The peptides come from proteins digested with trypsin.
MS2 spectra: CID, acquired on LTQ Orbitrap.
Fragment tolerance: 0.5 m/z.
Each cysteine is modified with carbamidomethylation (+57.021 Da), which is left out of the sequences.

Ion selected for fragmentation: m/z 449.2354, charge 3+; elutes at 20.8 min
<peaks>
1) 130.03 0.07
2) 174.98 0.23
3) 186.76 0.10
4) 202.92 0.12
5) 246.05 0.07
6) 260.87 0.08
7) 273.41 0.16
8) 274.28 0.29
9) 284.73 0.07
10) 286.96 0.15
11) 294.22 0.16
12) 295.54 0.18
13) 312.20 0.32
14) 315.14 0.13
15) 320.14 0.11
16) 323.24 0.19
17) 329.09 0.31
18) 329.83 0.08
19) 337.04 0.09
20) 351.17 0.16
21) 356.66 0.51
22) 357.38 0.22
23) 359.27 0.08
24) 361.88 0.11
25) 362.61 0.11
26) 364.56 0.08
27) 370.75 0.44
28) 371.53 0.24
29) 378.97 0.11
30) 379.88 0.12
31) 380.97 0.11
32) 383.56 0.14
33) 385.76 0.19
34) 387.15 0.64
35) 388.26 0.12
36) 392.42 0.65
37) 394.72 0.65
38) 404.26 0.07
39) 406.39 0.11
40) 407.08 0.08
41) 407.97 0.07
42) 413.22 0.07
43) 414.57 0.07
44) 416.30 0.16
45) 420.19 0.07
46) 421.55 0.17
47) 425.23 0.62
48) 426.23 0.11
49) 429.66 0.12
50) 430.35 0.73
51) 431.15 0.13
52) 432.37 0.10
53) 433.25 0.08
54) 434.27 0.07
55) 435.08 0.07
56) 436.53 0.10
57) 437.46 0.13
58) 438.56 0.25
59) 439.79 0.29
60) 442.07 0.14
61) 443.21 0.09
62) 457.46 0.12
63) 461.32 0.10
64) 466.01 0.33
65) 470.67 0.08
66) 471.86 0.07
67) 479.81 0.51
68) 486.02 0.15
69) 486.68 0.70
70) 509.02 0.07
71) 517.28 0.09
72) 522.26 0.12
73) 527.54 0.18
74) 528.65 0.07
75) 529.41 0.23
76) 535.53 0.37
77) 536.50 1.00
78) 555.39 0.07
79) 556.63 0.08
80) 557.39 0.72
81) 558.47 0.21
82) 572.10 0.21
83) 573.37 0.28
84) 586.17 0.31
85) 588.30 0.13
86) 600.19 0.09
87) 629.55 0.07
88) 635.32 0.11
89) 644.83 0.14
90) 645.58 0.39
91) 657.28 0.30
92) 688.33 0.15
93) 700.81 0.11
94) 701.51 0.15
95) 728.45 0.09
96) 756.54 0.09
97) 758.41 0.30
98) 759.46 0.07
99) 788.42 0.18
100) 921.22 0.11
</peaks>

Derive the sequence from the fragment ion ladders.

The 3+ precursor at m/z 449.2354 corresponds to a neutral mass of 1344.684 Da.

Here is the y series, read from the C-terminus and starting from water plus a proton (19.018):
y1 174.98: +155.96 = R
y2 312.20: +137.22 = H
y3 425.23: +113.03 = L/I
y4 588.30: +163.07 = Y
y5 645.58: +57.28 = G
Difference between MH+ and the last y ion: 700.11 = unidentified residues

The b-ion series, read from the N-terminus, with a start of 1.007 (one proton):
b? 573.37: +572.36 = unidentified residues
b? 701.51: +128.14 = K/Q
b? 758.41: +56.90 = G

Combined: [572.36 Da](K/Q)GYLHR. These steps give only the mass of each gap. Leu and Ile weigh the same, so both are written L.

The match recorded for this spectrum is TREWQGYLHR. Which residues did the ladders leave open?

572.36 Da is TREW, whose residues add up to 572.271.
Calculated mass 1344.669 Da; observed 1344.684 Da.

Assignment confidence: 90%
Annotated peaks:
174.98,y1
294.22,y2-18
312.20,y2
323.24,y5(2+)
351.17,b5(2+)
359.27,a3
379.88,b6(2+)
387.15,b3 or y6(2+)
425.23,y3
426.23,y3 M+1
461.32,b7(2+)
555.39,b4-18
573.37,b4
586.17,b9(2+)
588.30,y4
645.58,y5
701.51,b5
758.41,b6
759.46,b6 M+1